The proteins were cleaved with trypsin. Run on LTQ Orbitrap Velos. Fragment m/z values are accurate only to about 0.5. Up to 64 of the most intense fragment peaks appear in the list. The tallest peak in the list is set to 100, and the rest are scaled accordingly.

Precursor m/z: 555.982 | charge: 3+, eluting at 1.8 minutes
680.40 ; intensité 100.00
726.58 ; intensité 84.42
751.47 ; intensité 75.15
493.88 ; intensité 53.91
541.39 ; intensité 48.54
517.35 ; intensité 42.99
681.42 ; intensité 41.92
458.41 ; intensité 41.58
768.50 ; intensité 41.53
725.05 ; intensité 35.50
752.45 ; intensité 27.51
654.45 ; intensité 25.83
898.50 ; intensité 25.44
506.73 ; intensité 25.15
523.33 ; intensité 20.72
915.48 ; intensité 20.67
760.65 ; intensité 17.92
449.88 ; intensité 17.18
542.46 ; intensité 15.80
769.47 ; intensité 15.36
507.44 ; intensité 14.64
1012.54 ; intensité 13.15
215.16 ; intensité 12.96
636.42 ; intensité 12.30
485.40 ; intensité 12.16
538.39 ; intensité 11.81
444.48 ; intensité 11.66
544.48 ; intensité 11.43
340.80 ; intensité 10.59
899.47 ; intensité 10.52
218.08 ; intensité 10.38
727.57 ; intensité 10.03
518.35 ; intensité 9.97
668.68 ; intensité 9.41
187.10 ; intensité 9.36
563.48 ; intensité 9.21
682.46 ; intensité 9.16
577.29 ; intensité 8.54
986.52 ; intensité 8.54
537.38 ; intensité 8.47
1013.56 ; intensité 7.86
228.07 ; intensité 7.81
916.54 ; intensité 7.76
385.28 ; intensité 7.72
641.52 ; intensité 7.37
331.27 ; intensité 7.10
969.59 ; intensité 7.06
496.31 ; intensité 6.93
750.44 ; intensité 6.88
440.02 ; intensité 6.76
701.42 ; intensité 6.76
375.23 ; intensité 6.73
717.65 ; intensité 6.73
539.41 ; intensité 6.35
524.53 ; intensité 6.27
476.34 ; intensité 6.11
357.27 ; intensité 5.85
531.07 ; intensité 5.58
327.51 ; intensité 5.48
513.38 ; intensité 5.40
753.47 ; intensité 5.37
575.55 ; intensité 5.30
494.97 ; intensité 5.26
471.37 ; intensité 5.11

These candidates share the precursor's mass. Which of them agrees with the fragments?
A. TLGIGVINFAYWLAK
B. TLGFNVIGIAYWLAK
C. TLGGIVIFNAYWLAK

Answer: A
The b and y ion matches total 20 for A, 10 for B and 15 for C.

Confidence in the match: near certain
Labelled peaks: 187.10 a2, 215.16 b2, 218.08 y2, 331.27 y3, 340.80 y5^2, 357.27 a4, 385.28 b4, 449.88 y7^2, 458.41 b9^2, 493.88 b10^2, 506.73 y8^2, 513.38 a6, 517.35 y4, 518.35 y4 13C, 523.33 b6-H2O, 541.39 b6, 542.46 b6 13C, 563.48 y9^2, 575.55 b11^2, 636.42 b7-H2O, 641.52 y11^2, 654.45 b7, 668.68 b12^2, 680.40 y5, 681.42 y5 13C, 725.05 b13^2, 726.58 y13^2, 750.44 b8-H2O, 751.47 y6, 752.45 y6 13C, 760.65 b14^2, 768.50 b8, 769.47 b8 13C, 898.50 y7, 899.47 y7 13C, 915.48 b9, 916.54 b9 13C, 969.59 b10-NH3, 986.52 b10, 1012.54 y8, 1013.56 y8 13C